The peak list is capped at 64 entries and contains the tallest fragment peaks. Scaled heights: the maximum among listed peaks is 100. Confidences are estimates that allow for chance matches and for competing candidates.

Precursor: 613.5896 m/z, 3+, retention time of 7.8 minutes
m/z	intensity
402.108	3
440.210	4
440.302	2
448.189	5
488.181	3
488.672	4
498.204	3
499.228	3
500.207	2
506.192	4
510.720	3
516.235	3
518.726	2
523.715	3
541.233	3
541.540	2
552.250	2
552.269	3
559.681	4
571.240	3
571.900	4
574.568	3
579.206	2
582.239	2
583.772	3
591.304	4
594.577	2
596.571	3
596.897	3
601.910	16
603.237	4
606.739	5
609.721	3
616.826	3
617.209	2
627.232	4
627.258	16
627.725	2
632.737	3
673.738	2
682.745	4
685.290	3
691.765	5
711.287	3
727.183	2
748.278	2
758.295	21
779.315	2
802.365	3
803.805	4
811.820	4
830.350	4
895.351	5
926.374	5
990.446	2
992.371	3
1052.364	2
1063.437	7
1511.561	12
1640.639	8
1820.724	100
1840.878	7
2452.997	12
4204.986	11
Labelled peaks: 440.21 -> b4-NH3, 448.19 -> y6^2+, 498.20 -> y3, 516.24 -> internal KEEE, 541.23 -> b9^2+, 627.23 -> y9^2+, 627.26 -> y4, 682.75 -> y10-H2O^2+, 691.77 -> y10^2+, 758.30 -> y5, 811.82 -> y12-NH3^2+, 830.35 -> b7, 895.35 -> y6, 926.37 -> b8-H2O, 992.37 -> y7-NH3, 1063.44 -> b9-H2O, 1511.56 -> y11
Potential peptides:
1. QAKEEEDNHMEYC(+57.02)R, 0.99
Calculated monoisotopic mass: 1837.7359 Da; Precursor mass error: +6.0 ppm; Explained intensity: 28%; Backbone bonds with an ion: 8 of 13; Precursor neutral mass: 1837.747 Da

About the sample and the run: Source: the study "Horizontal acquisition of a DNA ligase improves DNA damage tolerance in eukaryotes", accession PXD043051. Sample from Adineta vaga. Sample details: material: whole animal soluble protein extract. Digestion enzyme: trypsin. Which instrument? timsTOF Pro.